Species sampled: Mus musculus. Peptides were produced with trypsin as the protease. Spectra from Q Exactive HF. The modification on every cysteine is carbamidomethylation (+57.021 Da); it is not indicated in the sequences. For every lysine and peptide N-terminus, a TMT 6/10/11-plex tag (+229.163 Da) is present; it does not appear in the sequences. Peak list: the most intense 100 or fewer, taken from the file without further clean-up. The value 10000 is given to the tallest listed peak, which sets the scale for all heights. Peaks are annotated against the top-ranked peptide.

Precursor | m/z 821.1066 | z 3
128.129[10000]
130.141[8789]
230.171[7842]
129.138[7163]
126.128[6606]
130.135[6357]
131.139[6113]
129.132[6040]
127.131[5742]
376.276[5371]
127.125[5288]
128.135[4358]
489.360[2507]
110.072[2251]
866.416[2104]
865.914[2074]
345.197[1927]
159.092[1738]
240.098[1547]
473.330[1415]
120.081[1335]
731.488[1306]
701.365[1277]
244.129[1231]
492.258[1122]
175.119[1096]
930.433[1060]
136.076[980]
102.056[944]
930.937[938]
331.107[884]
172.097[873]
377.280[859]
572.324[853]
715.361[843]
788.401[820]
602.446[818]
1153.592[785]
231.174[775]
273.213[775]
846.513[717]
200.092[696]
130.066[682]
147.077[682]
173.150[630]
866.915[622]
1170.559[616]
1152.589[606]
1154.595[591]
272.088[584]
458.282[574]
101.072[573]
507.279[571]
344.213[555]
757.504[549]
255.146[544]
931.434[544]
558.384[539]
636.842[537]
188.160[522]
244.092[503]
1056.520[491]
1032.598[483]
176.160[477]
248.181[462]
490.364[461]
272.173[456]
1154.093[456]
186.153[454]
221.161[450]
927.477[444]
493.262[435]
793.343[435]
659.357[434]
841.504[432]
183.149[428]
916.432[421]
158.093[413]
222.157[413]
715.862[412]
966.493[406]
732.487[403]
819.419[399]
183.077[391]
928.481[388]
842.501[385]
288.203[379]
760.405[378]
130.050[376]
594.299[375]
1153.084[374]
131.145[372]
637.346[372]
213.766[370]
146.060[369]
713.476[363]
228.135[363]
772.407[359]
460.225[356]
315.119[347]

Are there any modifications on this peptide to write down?
No reportable modification.

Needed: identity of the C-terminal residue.
K, that is, lysine.

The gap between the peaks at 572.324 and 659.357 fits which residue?
That is a gap of 87.033, so it matches serine (S) (residue mass 87.032).

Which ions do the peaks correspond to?
376.276 [y1 +K] | 489.360 [y2 +L] | 602.446 [y3 +I] | 731.488 [y4 +E] | 846.513 [y5 +D] | 1032.598 [y6 +W] | 345.197 [b1 +D] | 458.282 [b2 +L] | 572.324 [b3 +N] | 659.357 [b4 +S] | 788.401 [b5 +E] | 594.299 [b8 2+ +REN] | 715.361 [b10 2+ +LE] | 865.914 [b12 2+ +WD] | 930.433 [b13 2+ +E] | 713.476 [y4-H2O] | 927.477 [b6-NH3] | 1056.520 [b7-NH3] | 1170.559 [b8-NH3] | 760.405 [a5] | 102.056 [imm(E)] | 159.092 [imm(W)] | 230.171 [intact tag] | 126.128 [tag reporter] | 127.125 [tag reporter] | 127.131 [tag reporter] | 128.129 [tag reporter] | 128.135 [tag reporter] | 129.132 [tag reporter] | 129.138 [tag reporter] | 130.135 [tag reporter] | 130.141 [tag reporter] | 131.139 [tag reporter] | 131.145 [tag reporter] | 231.174 [intact tag iso1] | 377.280 [y1 iso1] | 490.364 [y2 iso1] | 715.862 [b10 2+ iso1] | 732.487 [y4 iso1] | 866.416 [b12 2+ iso1] | 866.915 [b12 2+ iso2] | 928.481 [b6-NH3 iso1] | 930.937 [b13 2+ iso1] | 931.434 [b13 2+ iso2]

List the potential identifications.
DLNSERENLEWDEILK
Match confidence: high
Could also be: -

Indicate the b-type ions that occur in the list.
b1, b2, b3, b4, b5, b8, b10, b12 and b13.

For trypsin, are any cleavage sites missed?
Cleavage did not occur after R6; the total is 1.

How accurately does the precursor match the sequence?
The error is +3.1 ppm, given a calculated m/z of 821.1040.

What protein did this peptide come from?
Xin actin-binding repeat-containing protein 2 (Xirp2, Q4U4S6), residues 327 to 342.